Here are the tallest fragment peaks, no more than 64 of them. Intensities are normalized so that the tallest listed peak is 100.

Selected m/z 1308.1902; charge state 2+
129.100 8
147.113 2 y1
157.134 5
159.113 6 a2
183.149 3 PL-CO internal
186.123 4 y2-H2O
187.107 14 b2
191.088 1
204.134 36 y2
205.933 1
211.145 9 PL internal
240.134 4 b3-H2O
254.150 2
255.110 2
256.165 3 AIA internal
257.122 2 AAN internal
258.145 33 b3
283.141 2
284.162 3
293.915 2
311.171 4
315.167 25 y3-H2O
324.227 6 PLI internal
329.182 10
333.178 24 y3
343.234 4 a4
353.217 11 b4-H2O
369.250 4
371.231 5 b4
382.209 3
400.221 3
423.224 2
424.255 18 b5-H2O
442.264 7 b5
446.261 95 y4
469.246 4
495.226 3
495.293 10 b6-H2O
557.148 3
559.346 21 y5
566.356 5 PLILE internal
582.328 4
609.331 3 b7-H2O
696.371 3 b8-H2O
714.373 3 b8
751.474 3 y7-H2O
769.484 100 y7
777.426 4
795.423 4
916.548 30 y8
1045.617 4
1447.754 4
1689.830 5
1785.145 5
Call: SVAIAANSVLNEC[Carbamidomethyl]LEQFPLILEGK
Probability correct: 0.99
PTMs: carbamidomethylation on C13
Chemical formula: C116H191N29O37S
Monoisotopic mass: 2614.3676 Da
Taxon: Plasmodium falciparum

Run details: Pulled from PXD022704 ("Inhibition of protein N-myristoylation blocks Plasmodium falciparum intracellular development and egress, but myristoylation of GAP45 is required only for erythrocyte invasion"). Source organism: Plasmodium falciparum 3D7. Experimental condition: strain: 3D7; material: schizont-stage parasites (saponin-lysed infected erythrocytes); treatment: vehicle (DMSO); time: 11 hours labelling, 34 to 45 hours post-invasion; medium: RPMI 1640 with Albumax II; extract: YnMyr-labelled proteins, neutravidin enriched. Digestion: trypsin. These spectra were measured on Q Exactive.